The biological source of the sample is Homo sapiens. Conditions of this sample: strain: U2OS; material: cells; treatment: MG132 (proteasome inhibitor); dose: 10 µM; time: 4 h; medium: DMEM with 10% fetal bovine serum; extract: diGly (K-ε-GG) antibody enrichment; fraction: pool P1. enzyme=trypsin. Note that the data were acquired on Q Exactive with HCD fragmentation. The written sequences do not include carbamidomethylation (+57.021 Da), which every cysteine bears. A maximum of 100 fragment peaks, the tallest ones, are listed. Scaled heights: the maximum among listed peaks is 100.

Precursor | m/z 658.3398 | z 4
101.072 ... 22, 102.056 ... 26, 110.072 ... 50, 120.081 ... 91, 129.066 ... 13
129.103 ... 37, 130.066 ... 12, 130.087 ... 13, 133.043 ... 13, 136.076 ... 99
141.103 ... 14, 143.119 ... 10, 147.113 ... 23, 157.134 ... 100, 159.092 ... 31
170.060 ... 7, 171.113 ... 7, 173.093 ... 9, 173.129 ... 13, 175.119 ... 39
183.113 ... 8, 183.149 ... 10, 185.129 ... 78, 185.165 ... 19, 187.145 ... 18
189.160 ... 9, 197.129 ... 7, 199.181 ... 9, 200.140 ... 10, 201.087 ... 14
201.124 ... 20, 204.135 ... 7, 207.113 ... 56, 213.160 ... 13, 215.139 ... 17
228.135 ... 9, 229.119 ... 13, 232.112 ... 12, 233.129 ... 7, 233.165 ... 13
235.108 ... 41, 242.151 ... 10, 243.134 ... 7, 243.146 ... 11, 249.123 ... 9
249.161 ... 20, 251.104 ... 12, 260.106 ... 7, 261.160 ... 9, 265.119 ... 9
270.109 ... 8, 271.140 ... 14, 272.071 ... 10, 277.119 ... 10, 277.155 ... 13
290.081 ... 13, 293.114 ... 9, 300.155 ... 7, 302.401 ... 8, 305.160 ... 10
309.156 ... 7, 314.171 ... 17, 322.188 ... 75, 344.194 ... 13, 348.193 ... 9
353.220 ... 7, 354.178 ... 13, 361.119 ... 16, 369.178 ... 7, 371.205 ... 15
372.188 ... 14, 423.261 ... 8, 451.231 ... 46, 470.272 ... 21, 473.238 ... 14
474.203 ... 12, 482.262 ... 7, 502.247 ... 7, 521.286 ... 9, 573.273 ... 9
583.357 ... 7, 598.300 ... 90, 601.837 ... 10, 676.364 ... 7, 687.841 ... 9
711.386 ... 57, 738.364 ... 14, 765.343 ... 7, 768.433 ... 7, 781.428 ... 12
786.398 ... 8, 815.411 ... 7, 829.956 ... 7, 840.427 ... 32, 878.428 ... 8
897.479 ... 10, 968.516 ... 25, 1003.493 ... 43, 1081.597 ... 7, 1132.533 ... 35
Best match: LAECVK(+114.04)QVITK(+114.04)EYELFEFR (fairly confident)
Peak assignments:
101.07: Q immonium
102.06: E immonium
120.08: F immonium
133.04: C(cam) immonium
136.08: Y immonium
157.13: a2
173.09: internal AE-CO
175.12: y1
185.13: b2
185.17: internal VI-CO
187.15: internal IT-CO
197.13: internal IT-H2O
200.14: internal QV-CO
201.09: internal AE
213.16: internal VI
215.14: internal IT
228.14: internal QV
232.11: internal CV-CO
233.17: internal LF-CO
243.13: internal EL
249.12: internal FE-CO
260.11: internal CV
261.16: internal LF
265.12: internal EY-CO
272.07: internal EC-H2O
277.12: internal FE
290.08: internal EC
293.11: internal EY
305.16: y2-NH3
314.17: b3
322.19: y2
344.19: internal TK(+114.04)
354.18: internal K(+114.04)E-H2O
361.12: internal AEC
371.21: internal K(+114.04)Q
372.19: internal K(+114.04)E
451.23: y3
470.27: internal VK(+114.04)Q
473.24: internal TK(+114.04)E
474.20: b4
502.25: y7²⁺
573.27: b5
583.36: internal K(+114.04)QVI
598.30: y4
687.84: y9²⁺
711.39: y5
738.36: y10²⁺
786.40: y11-NH3²⁺
815.41: b6
840.43: y6
1003.49: y7
1132.53: y8